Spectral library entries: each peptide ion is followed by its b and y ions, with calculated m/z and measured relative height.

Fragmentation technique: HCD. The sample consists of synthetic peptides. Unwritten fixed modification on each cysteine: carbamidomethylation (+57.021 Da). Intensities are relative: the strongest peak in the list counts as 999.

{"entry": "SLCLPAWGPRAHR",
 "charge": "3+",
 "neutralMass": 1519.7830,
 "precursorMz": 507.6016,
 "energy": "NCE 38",
 "ions": {"175.1190": [490, "y1+"],"201.1234": [170, "b2+"],"312.1779": [20, "y2+"],"347.1988": [20, "y6++"],"361.1540": [100, "b3+"],"383.2150": [40, "y3+"],"440.2385": [60, "y7++"],"475.7570": [50, "y8++"],"524.2834": [999, "y9++"],"580.8254": [290, "y10++"],"660.8408": [519, "y11++"],"693.3903": [30, "y6+"],"717.3828": [20, "y12++"],"879.4696": [10, "y7+"],"1047.5594": [40, "y9+"]}}

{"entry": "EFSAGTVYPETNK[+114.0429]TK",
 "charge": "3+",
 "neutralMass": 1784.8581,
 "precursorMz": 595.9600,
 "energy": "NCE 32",
 "ions": {"147.1128": [30, "y1+"],"248.1605": [40, "y2+"],"277.1183": [30, "b2+"],"435.1874": [20, "b4+"],"466.2458": [529, "y7++"],"490.2984": [70, "y3+"],"547.7775": [140, "y8++"],"593.2566": [30, "b6+"],"604.3413": [100, "y4+"],"692.3250": [30, "b7+"],"705.3890": [290, "y5+"],"834.4316": [180, "y6+"],"931.4843": [999, "y7+"],"1094.5476": [180, "y8+"],"1193.6161": [20, "y9+"]}}

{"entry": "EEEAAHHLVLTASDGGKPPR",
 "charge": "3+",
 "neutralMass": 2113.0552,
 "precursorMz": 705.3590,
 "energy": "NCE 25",
 "ions": {"259.0925": [300, "b2+"],"306.1848": [869, "y6++"],"369.2245": [999, "y3+"],"388.1351": [200, "b3+"],"407.2143": [210, "y8++"],"442.7329": [290, "y9++"],"493.2567": [290, "y10++"],"508.7434": [480, "b9++"],"530.2093": [170, "b5+"],"549.7988": [260, "y11++"],"565.2855": [480, "b10++"],"599.3329": [250, "y12++"],"611.3624": [629, "y6+"],"655.8750": [250, "y13++"],"667.2682": [200, "b6+"],"694.8439": [250, "b13++"],"724.4044": [759, "y14++"],"726.3893": [330, "y7+"],"752.3574": [430, "b14++"],"792.9339": [889, "y15++"],"813.4213": [739, "y8+"],"828.4525": [629, "y16++"],"863.9710": [490, "y17++"],"873.4263": [789, "b17++"],"884.4584": [410, "y9+"],"928.4923": [799, "y18++"],"985.5061": [619, "y10+"],"1016.4796": [240, "b9+"],"1098.5902": [190, "y11+"],"1503.7074": [260, "b14+"]}}

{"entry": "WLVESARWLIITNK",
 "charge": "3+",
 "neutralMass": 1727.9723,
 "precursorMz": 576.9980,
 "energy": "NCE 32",
 "ions": {"147.1128": [140, "y1+"],"261.1557": [230, "y2+"],"300.1707": [250, "b2+"],"362.2034": [270, "y3+"],"399.2391": [10, "b3+"],"421.7296": [10, "b7++"],"475.2875": [180, "y4+"],"557.8402": [50, "y9++"],"571.3113": [100, "b9++"],"588.3715": [90, "y5+"],"601.3562": [150, "y10++"],"665.8775": [330, "y11++"],"701.4556": [20, "y6+"],"715.4117": [999, "y12++"],"771.9537": [460, "y13++"],"842.4519": [80, "b7+"],"887.5349": [20, "y7+"],"1201.7052": [20, "y10+"],"1330.7478": [20, "y11+"]}}

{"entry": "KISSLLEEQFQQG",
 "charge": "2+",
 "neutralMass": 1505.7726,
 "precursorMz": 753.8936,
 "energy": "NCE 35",
 "ions": {"204.0979": [999, "y2+"],"242.1863": [169, "b2+"],"329.2183": [184, "b3+"],"332.1565": [215, "y3+"],"386.2342": [31, "b7++"],"416.2504": [92, "b4+"],"450.7555": [77, "b8++"],"479.2249": [92, "y4+"],"514.7848": [46, "b9++"],"529.3344": [400, "b5+"],"588.3190": [61, "b10++"],"607.2834": [31, "y5+"],"642.4185": [553, "b6+"],"716.3776": [31, "b12++"],"771.4611": [476, "b7+"],"900.5037": [307, "b8+"],"1028.5623": [476, "b9+"],"1175.6306": [200, "b10+"],"1303.6892": [92, "b11+"]}}

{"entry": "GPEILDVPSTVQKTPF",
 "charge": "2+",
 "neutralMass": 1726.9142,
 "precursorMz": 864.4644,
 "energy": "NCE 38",
 "ions": {"155.0815": [400, "b2+"],"166.0863": [20, "y1+"],"263.1390": [749, "y2+"],"284.1241": [999, "b3+"],"364.1867": [100, "y3+"],"397.2082": [210, "b4+"],"492.2816": [60, "y4+"],"510.2922": [40, "b5+"],"620.3402": [20, "y5+"],"625.3192": [50, "b6+"],"724.3876": [90, "b7+"],"1004.5411": [30, "y9+"]}}

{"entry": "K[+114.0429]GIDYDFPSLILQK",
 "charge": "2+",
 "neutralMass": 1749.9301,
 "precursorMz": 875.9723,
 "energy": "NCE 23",
 "ions": {"147.1128": [140, "y1+"],"275.1714": [290, "y2+"],"300.1666": [220, "b2+"],"388.2554": [699, "y3+"],"413.2507": [839, "b3+"],"501.3395": [300, "y4+"],"528.2776": [649, "b4+"],"614.4236": [70, "y5+"],"625.8062": [40, "b10++"],"682.3483": [170, "b11++"],"691.3409": [509, "b5+"],"701.4556": [80, "y6+"],"798.5084": [999, "y7+"],"802.9196": [160, "b13++"],"806.3679": [649, "b6+"],"945.5768": [819, "y8+"],"953.4363": [929, "b7+"],"1060.6038": [609, "y9+"],"1137.5211": [50, "b9+"],"1223.6670": [609, "y10+"],"1250.6052": [230, "b10+"],"1338.6940": [669, "y11+"],"1363.6892": [460, "b11+"],"1451.7781": [240, "y12+"],"1476.7733": [240, "b12+"],"1508.7996": [130, "y13+"],"1604.8319": [80, "b13+"]}}

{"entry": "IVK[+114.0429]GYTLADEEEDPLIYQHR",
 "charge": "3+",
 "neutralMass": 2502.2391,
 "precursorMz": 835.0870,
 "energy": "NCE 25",
 "ions": {"175.1190": [70, "y1+"],"213.1598": [200, "b2+"],"312.1779": [60, "y2+"],"440.2365": [110, "y3+"],"455.2976": [310, "b3+"],"463.7640": [460, "y7++"],"521.2775": [100, "y8++"],"585.7988": [50, "y9++"],"603.2997": [400, "y4+"],"675.3824": [80, "b5+"],"714.8413": [80, "y11++"],"716.3839": [130, "y5+"],"807.8734": [120, "y13++"],"837.8965": [60, "b14++"],"864.4154": [110, "y14++"],"894.4385": [60, "b15++"],"914.9392": [200, "y15++"],"926.5207": [490, "y7+"],"996.4709": [190, "y16++"],"1024.9816": [999, "y17++"],"1041.5476": [140, "y8+"],"1075.5782": [60, "b9+"],"1096.5415": [70, "b18++"],"1146.0505": [739, "y18++"],"1170.5902": [90, "y9+"],"1195.5848": [60, "y19++"],"1577.7329": [110, "b13+"]}}

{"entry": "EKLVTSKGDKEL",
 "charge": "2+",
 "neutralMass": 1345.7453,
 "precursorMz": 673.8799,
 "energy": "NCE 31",
 "ions": {"258.1448": [644, "b2+"],"371.2289": [777, "b3+"],"470.2973": [344, "b4+"],"543.8113": [289, "b10++"],"608.3326": [799, "b11++"],"609.3586": [355, "y11++"],"776.4149": [255, "y7+"],"877.4625": [999, "y8+"],"958.5204": [278, "b9+"],"976.5309": [666, "y9+"],"1089.6150": [633, "y10+"]}}

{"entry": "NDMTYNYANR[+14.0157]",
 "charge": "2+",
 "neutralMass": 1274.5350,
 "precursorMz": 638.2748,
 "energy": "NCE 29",
 "ions": {"189.1346": [150, "y1+"],"230.0771": [629, "b2+"],"303.1775": [60, "y2+"],"361.1176": [300, "b3+"],"374.2146": [210, "y3+"],"462.1653": [130, "b4+"],"537.2780": [290, "y4+"],"651.3209": [589, "y5+"],"814.3842": [849, "y6+"],"915.4319": [999, "y7+"],"1046.4724": [370, "y8+"]}}

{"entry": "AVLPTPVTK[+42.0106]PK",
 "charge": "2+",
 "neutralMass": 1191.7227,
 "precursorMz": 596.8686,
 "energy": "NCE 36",
 "ions": {"147.1128": [10, "y1+"],"171.1128": [819, "b2+"],"244.1656": [130, "y2+"],"284.1969": [60, "b3+"],"356.2236": [460, "y6++"],"406.7475": [40, "y7++"],"414.2711": [110, "y3+"],"455.2738": [50, "y8++"],"511.8159": [20, "y9++"],"515.3188": [260, "y4+"],"614.3872": [110, "y5+"],"711.4399": [999, "y6+"],"812.4876": [160, "y7+"],"909.5404": [500, "y8+"],"1022.6245": [40, "y9+"]}}

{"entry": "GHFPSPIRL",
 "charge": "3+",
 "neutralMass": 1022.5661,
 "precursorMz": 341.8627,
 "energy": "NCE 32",
 "ions": {"195.0876": [999, "b2+"],"249.6736": [150, "y4++"],"288.2030": [400, "y2+"],"342.1561": [879, "b3+"],"401.2871": [500, "y3+"],"439.2088": [50, "b4+"],"498.3398": [949, "y4+"],"526.2408": [30, "b5+"],"585.3719": [50, "y5+"]}}

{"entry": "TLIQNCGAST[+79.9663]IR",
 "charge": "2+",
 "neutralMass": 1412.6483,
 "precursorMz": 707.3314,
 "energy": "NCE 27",
 "ions": {"175.1190": [240, "y1+"],"215.1390": [999, "b2+"],"288.2030": [200, "y2+"],"328.2231": [290, "b3+"],"456.2816": [80, "b4+"],"469.2170": [60, "y3+"],"543.7235": [210, "y9++"],"556.2491": [150, "y4+"],"600.2656": [380, "y10++"],"684.3076": [440, "y6+"],"844.3383": [190, "y7+"],"958.3812": [709, "y8+"],"1086.4398": [260, "y9+"],"1199.5238": [250, "y10+"]}}